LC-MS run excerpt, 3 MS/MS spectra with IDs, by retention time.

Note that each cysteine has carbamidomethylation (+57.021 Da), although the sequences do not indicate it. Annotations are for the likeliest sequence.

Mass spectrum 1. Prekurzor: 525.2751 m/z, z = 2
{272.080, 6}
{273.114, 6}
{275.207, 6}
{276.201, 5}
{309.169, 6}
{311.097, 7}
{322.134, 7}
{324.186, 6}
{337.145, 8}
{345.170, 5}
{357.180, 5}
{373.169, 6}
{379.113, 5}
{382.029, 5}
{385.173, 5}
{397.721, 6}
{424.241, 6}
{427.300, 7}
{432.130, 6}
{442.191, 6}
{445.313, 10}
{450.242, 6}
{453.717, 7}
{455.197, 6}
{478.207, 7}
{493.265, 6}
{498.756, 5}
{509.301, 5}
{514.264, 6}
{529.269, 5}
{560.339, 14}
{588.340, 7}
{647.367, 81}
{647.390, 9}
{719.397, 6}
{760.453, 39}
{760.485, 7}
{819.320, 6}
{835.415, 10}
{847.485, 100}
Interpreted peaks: {"275.207": "y2", "445.313": "y4", "560.339": "y5", "647.367": "y6", "324.186": "y6++", "760.453": "y7", "847.485": "y8", "424.241": "y8++", "427.300": "y4-H2O", "385.173": "b4-H2O", "373.169": "internal-LSDG"}
Potential peptides:
- DSSLSDGIKK, 99%
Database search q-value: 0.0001; Order not shown by the fragments: D1-S2, G7-I8

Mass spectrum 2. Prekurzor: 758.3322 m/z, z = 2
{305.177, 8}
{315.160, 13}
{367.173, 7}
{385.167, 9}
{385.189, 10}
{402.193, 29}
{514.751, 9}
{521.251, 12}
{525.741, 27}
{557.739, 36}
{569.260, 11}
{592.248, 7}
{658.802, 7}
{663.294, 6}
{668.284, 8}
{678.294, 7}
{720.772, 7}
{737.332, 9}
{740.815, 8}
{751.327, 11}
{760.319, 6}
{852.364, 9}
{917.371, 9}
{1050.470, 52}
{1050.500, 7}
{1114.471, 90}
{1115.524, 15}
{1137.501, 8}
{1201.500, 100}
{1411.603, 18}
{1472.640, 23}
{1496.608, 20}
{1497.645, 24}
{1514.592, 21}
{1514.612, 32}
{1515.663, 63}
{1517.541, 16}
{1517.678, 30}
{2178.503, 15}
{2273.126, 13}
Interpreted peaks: {"305.177": "y3", "521.251": "y5", "668.284": "y6", "1114.471": "y10", "557.739": "y10++", "1201.500": "y11", "315.160": "b3", "402.193": "b4", "852.364": "y8-CH4SO", "1050.470": "y10-CH4SO", "1137.501": "y11-CH4SO", "592.248": "y11-H2O++", "385.167": "b4-NH3"}
Potential peptides:
- NSLSPTTM(ox)M(ox)SEGTK, 90%
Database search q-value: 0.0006; Order not shown by the fragments: N1-L3, P5-M8, S10-E11, G12-K14

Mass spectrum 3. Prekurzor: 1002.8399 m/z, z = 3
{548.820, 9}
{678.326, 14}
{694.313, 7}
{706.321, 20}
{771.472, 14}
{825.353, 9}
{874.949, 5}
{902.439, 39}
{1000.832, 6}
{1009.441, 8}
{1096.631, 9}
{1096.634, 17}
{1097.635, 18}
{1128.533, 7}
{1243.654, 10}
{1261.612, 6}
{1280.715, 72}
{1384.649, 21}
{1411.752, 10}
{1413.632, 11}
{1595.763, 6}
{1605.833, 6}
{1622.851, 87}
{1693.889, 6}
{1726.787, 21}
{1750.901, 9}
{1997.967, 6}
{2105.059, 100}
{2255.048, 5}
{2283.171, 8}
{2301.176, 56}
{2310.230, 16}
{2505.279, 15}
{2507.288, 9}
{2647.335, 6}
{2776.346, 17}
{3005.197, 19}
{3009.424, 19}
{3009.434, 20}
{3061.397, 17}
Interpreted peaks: {"771.472": "y7", "1096.634": "y10", "548.820": "y10++", "1280.715": "y12", "1411.752": "y13", "1622.851": "y15", "1693.889": "y16", "1750.901": "y17", "2105.059": "y21", "2301.176": "y23", "2505.279": "y25", "2647.335": "y27", "706.321": "b7", "902.439": "b9", "1128.533": "b11", "1384.649": "b15", "1595.763": "b17", "1726.787": "b18", "1605.833": "y15-NH3", "2283.171": "y23-H2O", "678.326": "a7", "1097.635": "y10 M+1"}
Potential peptides:
- EVMAAGFPVPEGAGAPNMPSPDISPLVTVR, 85%
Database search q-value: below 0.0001; Order not shown by the fragments: E1-M3, G6-F7, P8-V9, P10-E11, G12-A13, P16-N17, P19-S20, P21-I23, S24-R30

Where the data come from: The proteins had been digested by trypsin. Data acquired on timsTOF Pro.